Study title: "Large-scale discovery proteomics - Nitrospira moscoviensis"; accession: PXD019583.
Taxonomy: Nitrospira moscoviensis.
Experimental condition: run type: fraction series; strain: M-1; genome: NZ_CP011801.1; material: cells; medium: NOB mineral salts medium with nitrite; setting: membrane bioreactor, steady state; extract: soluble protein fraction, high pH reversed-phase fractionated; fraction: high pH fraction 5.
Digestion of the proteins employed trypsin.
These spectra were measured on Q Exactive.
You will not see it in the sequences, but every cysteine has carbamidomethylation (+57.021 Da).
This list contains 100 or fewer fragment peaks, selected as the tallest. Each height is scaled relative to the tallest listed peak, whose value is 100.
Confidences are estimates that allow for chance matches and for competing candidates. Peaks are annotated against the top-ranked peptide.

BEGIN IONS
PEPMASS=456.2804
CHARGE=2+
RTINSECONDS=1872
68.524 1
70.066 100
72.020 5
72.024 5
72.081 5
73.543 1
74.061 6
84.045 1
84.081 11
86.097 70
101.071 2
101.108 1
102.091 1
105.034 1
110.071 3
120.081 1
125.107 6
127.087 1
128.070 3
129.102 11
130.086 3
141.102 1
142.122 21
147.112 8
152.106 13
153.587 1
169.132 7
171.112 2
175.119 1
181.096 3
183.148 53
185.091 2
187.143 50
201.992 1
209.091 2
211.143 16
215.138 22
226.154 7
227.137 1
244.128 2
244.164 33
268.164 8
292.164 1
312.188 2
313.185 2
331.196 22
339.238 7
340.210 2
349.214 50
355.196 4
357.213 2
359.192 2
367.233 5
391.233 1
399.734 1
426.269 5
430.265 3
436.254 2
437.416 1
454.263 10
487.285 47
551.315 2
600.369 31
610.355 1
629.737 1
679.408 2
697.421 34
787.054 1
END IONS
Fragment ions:
y1	147.112
y2	244.164
y3	331.196
y4	430.265
y5	487.285
y6	600.369
y7	697.421
y7^2	349.214
y8^2	399.734
b2	215.138
b3	312.188
y1-H2O	129.102
y1-NH3	130.086
y2-H2O	226.154
y2-NH3	227.137
y3-H2O	313.185
y7-H2O	679.408
y7-H2O^2	340.210
a2	187.143
int LG	171.112
int PL-CO	183.148
int SP	185.091
int PL	211.143
int GVS	244.128
int PLG	268.164
int LGVS	357.213
int PLGV	367.233
int PLGVS	454.263
int PLGVSP	551.315
imm. P	70.066
imm. V	72.081
imm. T	74.061
imm. K-NH3	84.081
imm. L/I	86.097
imm. K	101.108
Candidate: LTPLGVSPK
Confidence: 99%
Other possibilities: none found
Molecular formula: C42H74N10O12; Calculated mass: 910.5488 Da; Bonds covered: 8 of 8; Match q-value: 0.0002; Protein: Anthranilate phosphoribosyltransferase (trpD, A0A0K2G7C8); Taxon: Nitrospira moscoviensis; Measured neutral mass: 910.546 Da; Residues the ladder does not order: none